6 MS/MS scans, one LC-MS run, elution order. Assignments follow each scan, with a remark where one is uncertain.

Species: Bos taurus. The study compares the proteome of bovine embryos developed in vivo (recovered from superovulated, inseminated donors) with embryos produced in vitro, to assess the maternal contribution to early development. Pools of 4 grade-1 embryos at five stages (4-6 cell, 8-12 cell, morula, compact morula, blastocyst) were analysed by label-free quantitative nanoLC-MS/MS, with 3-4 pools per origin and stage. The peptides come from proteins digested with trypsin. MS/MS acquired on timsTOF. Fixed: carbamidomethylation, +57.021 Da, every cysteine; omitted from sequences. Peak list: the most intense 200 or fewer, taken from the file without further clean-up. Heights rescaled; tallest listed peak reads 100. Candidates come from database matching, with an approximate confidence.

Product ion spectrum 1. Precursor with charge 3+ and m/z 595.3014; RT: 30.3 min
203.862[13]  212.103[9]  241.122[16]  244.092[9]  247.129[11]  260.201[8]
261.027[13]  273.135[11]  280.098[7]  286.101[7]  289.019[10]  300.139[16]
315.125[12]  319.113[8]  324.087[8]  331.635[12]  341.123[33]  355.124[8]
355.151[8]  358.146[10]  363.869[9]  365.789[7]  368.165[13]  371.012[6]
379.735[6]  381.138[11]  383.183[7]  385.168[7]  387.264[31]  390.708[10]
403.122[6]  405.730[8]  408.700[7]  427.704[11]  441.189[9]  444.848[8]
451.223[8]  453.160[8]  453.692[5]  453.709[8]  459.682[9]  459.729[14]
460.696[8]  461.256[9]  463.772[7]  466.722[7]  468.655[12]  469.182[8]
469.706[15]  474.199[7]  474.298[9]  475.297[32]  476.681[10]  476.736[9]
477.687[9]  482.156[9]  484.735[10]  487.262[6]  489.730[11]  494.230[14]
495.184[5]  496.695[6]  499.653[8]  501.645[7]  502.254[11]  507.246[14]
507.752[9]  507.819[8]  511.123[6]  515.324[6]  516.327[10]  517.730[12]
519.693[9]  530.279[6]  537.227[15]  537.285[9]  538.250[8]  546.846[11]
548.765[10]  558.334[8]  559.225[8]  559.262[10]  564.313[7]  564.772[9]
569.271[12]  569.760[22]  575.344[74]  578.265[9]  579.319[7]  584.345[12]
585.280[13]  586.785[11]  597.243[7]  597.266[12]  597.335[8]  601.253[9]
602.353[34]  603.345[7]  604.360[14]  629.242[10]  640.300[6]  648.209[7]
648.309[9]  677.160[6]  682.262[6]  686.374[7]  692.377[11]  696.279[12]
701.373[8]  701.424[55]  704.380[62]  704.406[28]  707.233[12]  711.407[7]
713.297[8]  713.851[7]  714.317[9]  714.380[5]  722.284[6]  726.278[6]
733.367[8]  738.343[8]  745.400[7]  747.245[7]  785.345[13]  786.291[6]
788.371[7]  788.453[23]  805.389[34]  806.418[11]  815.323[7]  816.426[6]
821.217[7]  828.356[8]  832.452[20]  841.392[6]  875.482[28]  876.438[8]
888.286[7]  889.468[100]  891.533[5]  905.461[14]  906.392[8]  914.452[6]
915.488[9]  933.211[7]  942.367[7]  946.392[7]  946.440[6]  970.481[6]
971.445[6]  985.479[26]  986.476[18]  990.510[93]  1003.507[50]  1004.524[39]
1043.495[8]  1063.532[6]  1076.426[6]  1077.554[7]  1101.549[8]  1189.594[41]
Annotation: none
Possible sequences: no reliable match

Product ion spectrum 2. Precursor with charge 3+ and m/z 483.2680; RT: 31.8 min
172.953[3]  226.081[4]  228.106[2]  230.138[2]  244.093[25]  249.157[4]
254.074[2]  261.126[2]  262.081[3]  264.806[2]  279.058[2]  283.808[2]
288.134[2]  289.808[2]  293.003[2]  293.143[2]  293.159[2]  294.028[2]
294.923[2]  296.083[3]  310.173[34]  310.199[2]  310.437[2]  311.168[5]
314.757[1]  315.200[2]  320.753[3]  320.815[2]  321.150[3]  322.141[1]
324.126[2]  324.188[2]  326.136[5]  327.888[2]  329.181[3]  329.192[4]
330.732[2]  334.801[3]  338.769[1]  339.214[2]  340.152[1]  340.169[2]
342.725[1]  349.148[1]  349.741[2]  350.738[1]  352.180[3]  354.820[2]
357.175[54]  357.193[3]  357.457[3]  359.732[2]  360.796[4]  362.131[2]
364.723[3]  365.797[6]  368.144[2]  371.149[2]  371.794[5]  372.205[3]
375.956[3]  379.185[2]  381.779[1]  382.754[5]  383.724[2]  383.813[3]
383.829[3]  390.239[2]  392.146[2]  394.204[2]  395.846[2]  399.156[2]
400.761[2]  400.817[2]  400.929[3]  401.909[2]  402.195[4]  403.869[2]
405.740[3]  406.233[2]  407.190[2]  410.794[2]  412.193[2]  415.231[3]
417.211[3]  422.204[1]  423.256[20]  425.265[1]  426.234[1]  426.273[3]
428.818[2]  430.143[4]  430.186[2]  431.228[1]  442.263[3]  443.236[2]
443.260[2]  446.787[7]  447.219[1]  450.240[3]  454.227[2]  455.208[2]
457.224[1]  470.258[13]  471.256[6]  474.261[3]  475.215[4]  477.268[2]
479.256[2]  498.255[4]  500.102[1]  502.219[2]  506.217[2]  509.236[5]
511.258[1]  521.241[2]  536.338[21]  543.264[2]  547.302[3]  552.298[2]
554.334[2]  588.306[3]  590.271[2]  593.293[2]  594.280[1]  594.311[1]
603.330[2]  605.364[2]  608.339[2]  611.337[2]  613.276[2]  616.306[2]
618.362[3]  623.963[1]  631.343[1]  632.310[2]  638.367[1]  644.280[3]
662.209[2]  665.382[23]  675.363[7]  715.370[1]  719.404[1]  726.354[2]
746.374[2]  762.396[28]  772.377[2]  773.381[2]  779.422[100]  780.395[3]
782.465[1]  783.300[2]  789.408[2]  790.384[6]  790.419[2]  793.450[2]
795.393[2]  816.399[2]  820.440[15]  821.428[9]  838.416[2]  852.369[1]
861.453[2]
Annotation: none
Possible sequences: not identified

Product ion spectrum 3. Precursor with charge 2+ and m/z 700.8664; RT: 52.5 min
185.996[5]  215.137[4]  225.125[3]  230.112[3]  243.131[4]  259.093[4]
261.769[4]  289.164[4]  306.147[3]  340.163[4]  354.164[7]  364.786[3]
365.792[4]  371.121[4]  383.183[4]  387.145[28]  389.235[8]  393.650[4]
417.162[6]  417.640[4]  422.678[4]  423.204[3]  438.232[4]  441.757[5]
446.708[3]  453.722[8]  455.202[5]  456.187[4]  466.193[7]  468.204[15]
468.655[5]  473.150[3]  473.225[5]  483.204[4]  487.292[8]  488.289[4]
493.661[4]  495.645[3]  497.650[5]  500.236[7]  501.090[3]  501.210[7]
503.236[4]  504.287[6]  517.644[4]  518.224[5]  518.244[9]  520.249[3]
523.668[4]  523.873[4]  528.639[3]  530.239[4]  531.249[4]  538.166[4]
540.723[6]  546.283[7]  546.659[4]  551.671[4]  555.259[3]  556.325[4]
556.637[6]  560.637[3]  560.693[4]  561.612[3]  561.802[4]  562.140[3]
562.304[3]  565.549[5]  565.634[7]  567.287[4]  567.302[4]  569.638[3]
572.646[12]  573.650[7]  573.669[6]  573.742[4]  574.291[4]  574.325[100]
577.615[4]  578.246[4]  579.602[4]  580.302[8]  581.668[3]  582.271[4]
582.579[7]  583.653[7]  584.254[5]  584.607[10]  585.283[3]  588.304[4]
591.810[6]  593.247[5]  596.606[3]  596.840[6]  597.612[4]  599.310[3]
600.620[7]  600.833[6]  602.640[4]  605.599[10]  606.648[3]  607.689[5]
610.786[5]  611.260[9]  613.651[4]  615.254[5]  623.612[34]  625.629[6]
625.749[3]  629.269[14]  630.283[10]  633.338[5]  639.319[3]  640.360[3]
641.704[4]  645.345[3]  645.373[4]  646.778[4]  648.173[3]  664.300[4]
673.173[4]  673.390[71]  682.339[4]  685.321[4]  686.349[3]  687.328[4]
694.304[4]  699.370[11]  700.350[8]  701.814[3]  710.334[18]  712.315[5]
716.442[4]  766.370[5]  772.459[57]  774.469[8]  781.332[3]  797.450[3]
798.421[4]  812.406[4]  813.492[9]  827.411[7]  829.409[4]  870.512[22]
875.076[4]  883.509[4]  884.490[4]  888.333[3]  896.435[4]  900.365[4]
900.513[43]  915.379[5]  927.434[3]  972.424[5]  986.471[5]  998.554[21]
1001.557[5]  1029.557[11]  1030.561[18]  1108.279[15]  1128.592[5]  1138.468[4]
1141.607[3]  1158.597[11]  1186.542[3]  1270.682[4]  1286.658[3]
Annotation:
mz,ion
487.29,y4
574.33,y5 +S
673.39,y6 +V
772.46,y7 +V
900.51,y8 +Q
1029.56,y9 +E
1158.60,y10 +E
243.13,b2 +EL
501.21,b4 +EE
629.27,b5 +Q
827.41,b7 +VV
441.76,y8-H2O²⁺
354.16,b3-H2O
483.20,b4-H2O
611.26,b5-H2O
710.33,b6-H2O
896.44,b8-H2O
215.14,a2
387.15,internal-EEQ
Possible sequences:
#1 ELEEQVVSVVNR [0.99]
Calculated mass: 1399.7307 Da
Bonds covered: 7 of 11

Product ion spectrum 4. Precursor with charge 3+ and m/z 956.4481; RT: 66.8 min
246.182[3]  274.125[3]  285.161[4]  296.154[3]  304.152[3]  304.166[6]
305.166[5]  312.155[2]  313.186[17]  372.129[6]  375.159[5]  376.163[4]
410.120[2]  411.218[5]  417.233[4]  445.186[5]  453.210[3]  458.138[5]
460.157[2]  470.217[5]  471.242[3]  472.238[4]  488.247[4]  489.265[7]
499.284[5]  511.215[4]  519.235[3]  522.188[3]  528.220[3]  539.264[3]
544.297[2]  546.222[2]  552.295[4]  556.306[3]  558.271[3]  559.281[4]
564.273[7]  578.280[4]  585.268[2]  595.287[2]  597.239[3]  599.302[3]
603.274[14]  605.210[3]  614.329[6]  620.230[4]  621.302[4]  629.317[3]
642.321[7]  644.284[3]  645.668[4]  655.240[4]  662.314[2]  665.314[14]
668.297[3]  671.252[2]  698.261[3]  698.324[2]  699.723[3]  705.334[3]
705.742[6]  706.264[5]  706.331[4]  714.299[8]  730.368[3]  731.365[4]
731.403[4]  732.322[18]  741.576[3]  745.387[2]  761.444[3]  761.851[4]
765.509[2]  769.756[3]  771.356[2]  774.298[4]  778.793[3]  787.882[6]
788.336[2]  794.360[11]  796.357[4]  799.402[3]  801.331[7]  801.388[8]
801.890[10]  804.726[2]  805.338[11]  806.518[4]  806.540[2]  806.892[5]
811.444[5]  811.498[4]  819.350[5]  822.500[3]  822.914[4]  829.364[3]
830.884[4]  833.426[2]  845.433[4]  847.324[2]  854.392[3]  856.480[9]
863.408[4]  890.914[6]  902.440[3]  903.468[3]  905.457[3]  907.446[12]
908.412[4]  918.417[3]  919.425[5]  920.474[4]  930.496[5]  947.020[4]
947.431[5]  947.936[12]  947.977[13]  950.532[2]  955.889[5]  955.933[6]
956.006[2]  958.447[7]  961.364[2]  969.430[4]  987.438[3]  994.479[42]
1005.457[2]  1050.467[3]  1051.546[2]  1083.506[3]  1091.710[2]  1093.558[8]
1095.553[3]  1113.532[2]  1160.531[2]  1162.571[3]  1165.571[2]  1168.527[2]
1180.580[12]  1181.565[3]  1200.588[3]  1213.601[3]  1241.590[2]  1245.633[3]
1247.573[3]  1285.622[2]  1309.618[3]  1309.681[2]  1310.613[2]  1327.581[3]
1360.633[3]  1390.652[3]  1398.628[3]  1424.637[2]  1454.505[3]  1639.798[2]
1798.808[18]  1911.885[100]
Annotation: none
Possible sequences: no peptide assigned

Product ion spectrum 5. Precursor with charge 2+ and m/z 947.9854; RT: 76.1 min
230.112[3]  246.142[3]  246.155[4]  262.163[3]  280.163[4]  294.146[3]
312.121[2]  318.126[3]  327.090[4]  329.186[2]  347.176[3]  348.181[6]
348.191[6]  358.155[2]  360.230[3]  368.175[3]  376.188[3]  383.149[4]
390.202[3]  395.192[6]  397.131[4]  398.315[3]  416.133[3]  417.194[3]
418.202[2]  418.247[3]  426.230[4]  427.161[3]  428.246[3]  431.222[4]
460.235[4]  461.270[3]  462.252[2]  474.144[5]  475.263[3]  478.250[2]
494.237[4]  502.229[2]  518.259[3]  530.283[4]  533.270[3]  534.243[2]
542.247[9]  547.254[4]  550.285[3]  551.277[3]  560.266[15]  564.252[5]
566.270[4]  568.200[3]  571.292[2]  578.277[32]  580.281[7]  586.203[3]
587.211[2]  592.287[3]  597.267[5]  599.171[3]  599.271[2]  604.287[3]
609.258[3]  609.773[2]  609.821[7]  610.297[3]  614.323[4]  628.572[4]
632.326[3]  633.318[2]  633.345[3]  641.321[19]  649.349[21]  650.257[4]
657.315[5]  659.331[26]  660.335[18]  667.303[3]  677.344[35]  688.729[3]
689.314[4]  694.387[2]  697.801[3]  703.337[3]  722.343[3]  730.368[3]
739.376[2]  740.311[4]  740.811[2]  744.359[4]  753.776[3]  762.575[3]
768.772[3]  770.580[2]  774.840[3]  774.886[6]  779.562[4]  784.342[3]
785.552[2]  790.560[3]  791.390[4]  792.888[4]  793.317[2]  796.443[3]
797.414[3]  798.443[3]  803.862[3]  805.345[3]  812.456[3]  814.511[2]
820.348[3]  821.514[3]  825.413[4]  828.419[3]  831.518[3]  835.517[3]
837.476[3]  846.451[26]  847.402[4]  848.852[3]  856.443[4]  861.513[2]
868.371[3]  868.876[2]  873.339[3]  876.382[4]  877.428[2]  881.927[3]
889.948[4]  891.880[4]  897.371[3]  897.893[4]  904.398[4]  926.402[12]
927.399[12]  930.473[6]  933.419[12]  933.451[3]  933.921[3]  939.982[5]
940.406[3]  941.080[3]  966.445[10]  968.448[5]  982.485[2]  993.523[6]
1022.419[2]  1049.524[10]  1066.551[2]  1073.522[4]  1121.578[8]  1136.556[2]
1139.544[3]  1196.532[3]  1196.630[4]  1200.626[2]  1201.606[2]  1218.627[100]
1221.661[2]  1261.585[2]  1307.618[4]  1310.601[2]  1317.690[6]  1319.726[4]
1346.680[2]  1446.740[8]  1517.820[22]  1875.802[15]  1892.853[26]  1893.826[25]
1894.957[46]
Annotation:
mz,ion
462.25,y4
846.45,y8
993.52,y9 +F
1121.58,y10 +Q
1218.63,y11 +P
609.82,y11²⁺
1317.69,y12 +V
1446.74,y13 +E
348.19,b3 +FLS
578.28,b5 +TE
677.34,b6 +V
1049.52,b9 +PQF
1136.56,b10 +S
1200.63,y11-H2O
1201.61,y11-NH3
431.22,b4-H2O
560.27,b5-H2O
659.33,b6-H2O
550.29,a5
649.35,a6
1894.96,p
318.13,internal-STE
417.19,internal-STEV
660.34,b6-H2O isotope
Possible sequences:
#1 FLSTEVPQFSPSLVSEK [0.90]
Calculated mass: 1893.9724 Da
Bonds covered: 9 of 16

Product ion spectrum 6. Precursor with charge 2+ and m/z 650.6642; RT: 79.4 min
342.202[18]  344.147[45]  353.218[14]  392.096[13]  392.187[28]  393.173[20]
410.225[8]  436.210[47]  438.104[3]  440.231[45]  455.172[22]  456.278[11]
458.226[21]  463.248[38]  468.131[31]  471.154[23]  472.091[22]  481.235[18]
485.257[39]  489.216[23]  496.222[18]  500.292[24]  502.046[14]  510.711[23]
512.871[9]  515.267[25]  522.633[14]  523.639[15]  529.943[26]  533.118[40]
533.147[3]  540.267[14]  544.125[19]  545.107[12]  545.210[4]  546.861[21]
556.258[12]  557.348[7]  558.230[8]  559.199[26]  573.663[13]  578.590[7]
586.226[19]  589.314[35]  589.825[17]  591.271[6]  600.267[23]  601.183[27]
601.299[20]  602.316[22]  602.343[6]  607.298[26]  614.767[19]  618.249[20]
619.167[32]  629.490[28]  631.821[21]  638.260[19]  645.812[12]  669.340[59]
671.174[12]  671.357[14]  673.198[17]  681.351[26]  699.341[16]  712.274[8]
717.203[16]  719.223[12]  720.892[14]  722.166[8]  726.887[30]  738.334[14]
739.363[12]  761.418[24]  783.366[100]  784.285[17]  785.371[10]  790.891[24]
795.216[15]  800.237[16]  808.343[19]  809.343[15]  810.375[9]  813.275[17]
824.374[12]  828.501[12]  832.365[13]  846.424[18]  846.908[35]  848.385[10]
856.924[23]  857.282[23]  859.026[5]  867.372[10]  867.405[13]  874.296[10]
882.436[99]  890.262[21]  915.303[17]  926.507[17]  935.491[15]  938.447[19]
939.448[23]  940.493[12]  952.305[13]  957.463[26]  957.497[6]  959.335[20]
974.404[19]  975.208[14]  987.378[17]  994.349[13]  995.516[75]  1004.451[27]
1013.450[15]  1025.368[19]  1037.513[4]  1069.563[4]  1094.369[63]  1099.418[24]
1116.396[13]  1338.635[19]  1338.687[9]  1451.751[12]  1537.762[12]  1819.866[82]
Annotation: none
Possible sequences: no reliable match